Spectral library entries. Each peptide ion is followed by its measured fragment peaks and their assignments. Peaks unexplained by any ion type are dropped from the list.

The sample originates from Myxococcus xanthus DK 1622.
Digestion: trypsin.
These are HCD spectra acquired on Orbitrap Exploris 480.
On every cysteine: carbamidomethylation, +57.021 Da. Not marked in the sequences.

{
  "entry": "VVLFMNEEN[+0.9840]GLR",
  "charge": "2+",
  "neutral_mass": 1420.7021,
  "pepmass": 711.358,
  "masses": [261.1601, 312.2281, 345.2246, 360.2305, 442.2375, 459.2970, 460.2491, 482.2139, 589.2928, 612.2904, 718.3376, 815.3467, 832.3793, 946.3857, 963.4203, 1093.4707, 1110.4877, 1223.5726],
  "heights": [21, 36, 44, 6, 4, 7, 22, 4, 19, 5, 20, 6, 66, 6, 99, 6, 100, 78],
  "ion": ["int(LF)", "b3+", "y3+", "int(VLF)", "y4-H2O+", "b4+", "y4+", "y8++", "y5+", "y10++", "y6+", "y7-NH3+", "y7+", "y8-NH3+", "y8+", "y9-NH3+", "y9+", "y10+"]
}
Probability: 0.99

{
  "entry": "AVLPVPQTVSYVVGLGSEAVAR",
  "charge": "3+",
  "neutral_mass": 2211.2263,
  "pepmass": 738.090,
  "masses": [284.1964, 381.2507, 416.2617, 545.3029, 632.3383, 689.3569, 802.4356, 859.4618, 866.9666, 958.5359, 1057.6036, 1155.6456],
  "heights": [26, 11, 13, 13, 26, 100, 21, 81, 12, 35, 12, 15],
  "ion": ["b3+", "b4+", "y4+", "y5+", "y6+", "y7+", "y8+", "y9+", "y17++", "y10+", "y11+", "b11+"]
}
Probability: 0.90